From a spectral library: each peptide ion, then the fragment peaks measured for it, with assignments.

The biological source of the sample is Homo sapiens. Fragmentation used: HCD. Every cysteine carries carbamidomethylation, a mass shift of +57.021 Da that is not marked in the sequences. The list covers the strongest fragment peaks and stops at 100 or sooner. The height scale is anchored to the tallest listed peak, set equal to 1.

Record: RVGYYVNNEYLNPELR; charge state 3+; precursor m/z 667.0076
```text
136.076 0.52 <imm Y>
175.120 0.08 <y1>
183.150 0.03
225.124 0.02
226.083 0.05 <int. NE-H2O>
228.135 0.05 <int. LN>
229.094 0.08 <int. NN>
239.096 0.02
242.150 0.08
244.094 0.07 <int. NE>
249.160 0.02 <int. YL-CO>
257.653 0.17 <y4++>
277.154 0.03 <int. YL>
288.204 0.13 <y2>
297.646 0.02
314.675 0.07 <y5++>
341.110 0.05
350.220 0.06
355.070 0.07
358.136 0.09 <int. NNE>
359.030 0.19
369.702 0.05 <b6++>
371.220 0.02 <y6++>
391.198 0.02 <int. YLN>
407.158 0.02 <int. NEY>
429.089 0.27
452.749 0.06 <y7++>
457.207 0.03 <int. VNNE>
475.230 0.08 <b8-NH3++>
476.262 0.16 <b4>
477.261 0.24
483.744 0.16 <b8++>
501.248 0.03
504.753 0.04
505.244 0.03
513.756 0.06
514.301 0.86 <y4>
521.199 0.02 <int. NNEY>
525.752 0.02
526.258 0.05
534.268 0.05
534.769 0.07
539.752 0.16 <b9-NH3++>
548.265 0.48 <b9++>
556.782 0.02
580.267 0.03
598.782 0.05
599.276 0.04
607.291 0.11
607.789 0.15
611.326 0.05
615.801 0.06
621.285 0.09 <b10-NH3++>
628.343 0.96 <y5>
629.800 0.13 <b10++>
630.286 0.19
639.325 0.44 <b5>
645.261 0.05
645.929 0.05
655.325 0.04
655.660 0.11
661.336 0.07 <parent-NH3+++>
661.667 0.20
677.822 0.06 <b11-NH3++>
686.341 0.06 <b11++>
710.400 0.08 <a6>
735.352 0.03
738.395 0.55 <b6>
741.427 1.00 <y6>
743.365 0.11 <b12++>
752.397 0.07
780.653 0.02
817.667 0.02
852.439 0.39 <b7>
856.453 0.06
870.836 0.02
878.447 0.12
885.407 0.03
887.861 0.03
904.490 0.74 <y7>
943.470 0.02
953.508 0.27
966.482 0.16 <b8>
1027.501 0.02
1033.539 0.15 <y8>
1044.517 0.05
1078.499 0.05 <b9-NH3>
1079.494 0.08
1095.525 0.48 <b9>
1147.584 0.07 <y9>
1148.578 0.07 <y9 13C>
1241.564 0.08 <b10-NH3>
1242.574 0.11 <b10-NH3 13C>
1244.590 0.05 <y10-NH3>
1258.586 0.20 <b10>
1261.613 0.06 <y10>
1262.623 0.06 <y10 13C>
1371.673 0.05 <b11>
1485.749 0.02
1486.719 0.05
```
Confidence in the match: very strong, 99%